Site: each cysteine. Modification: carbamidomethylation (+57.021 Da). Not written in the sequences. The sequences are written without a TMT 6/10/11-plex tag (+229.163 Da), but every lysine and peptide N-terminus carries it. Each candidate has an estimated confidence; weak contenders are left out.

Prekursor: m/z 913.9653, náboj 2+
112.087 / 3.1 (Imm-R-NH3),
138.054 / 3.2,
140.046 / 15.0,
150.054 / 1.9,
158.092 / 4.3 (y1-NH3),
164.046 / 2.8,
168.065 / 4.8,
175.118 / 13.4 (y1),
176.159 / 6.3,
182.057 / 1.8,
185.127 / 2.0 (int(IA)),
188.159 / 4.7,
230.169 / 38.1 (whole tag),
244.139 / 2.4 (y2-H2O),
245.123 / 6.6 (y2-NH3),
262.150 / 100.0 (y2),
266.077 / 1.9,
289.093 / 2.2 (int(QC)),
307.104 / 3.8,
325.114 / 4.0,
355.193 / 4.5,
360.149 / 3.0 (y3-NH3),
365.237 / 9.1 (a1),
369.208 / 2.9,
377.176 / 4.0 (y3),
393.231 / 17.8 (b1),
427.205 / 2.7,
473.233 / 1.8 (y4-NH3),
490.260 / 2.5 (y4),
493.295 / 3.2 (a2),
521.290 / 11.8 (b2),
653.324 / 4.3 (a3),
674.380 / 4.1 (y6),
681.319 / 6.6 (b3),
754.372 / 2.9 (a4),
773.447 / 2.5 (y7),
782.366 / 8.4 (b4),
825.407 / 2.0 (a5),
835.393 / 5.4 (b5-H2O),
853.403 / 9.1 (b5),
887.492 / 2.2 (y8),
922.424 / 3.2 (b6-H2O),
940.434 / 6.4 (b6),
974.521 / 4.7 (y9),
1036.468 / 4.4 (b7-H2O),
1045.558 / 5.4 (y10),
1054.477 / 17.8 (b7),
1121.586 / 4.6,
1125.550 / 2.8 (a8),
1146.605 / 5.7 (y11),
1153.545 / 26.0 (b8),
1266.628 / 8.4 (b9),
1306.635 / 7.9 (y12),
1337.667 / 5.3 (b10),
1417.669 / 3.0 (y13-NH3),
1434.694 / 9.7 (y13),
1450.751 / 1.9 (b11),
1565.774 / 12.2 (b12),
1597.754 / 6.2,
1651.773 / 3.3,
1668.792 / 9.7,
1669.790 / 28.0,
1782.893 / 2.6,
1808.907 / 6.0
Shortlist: {"YQCTASNVIALDSR": 0.99}
Modified residues: only the fixed ones
Monoisotopic mass: 1825.9195 Da
Precursor mass error: -1.9 ppm
Observed mass: 1825.916 Da
Residues the ladder does not order: none

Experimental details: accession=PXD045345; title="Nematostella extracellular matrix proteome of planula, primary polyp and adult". The sample originates from Nematostella vectensis. Conditions of this sample: material: decellularized mesoglea (extracellular matrix). The protease used was trypsin. Instrument used: Q Exactive.